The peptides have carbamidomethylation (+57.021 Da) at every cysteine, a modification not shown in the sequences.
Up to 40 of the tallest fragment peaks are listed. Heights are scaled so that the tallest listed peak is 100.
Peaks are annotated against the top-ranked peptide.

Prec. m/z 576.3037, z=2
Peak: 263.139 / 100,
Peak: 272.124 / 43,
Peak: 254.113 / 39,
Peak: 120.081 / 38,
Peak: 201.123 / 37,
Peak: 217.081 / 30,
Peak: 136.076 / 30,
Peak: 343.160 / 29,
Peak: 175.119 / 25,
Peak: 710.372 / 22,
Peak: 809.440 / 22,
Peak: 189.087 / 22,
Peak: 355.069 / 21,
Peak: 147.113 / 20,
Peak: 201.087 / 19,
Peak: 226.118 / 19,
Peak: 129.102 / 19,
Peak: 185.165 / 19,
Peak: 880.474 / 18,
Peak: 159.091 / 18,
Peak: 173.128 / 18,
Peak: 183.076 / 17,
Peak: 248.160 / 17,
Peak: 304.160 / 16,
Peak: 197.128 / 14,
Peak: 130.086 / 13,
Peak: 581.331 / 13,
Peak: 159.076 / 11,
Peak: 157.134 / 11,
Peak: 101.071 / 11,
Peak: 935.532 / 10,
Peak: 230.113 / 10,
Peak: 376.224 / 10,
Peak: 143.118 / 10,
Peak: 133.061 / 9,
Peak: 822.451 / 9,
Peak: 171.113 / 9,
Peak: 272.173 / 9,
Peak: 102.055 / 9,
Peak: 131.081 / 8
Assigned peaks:
| m/z | ion |
|---|---|
| 147.113 | y1 |
| 248.160 | y2 |
| 581.331 | y5 |
| 710.372 | y6 |
| 809.440 | y7 |
| 880.474 | y8 |
| 201.087 | b2 |
| 272.124 | b3 |
| 343.160 | b4 |
| 129.102 | y1-H2O |
| 130.086 | y1-NH3 |
| 183.076 | b2-H2O |
| 254.113 | b3-H2O |
| 230.113 | int SAA |
| 102.055 | immonium E |
| 120.081 | immonium F |
Top candidate: (+42.01)-ASAAVESFVTK, 0.99
Theoretical neutral mass: 1150.5870 Da; Error: +5.1 ppm; Bonds covered: 7 of 10; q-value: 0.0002; Organism: Homo sapiens; Order not shown by the fragments: A1-S2, S7-V9

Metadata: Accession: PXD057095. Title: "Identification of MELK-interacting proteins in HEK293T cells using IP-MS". Biological source: Homo sapiens. Experimental condition: strain: HEK293T; material: cell lysate; extract: anti-FLAG immunoprecipitate, 3×FLAG peptide eluate; time: 48 h after transfection. Digestion of the proteins employed trypsin. Which instrument and fragmentation? Q Exactive HF and HCD.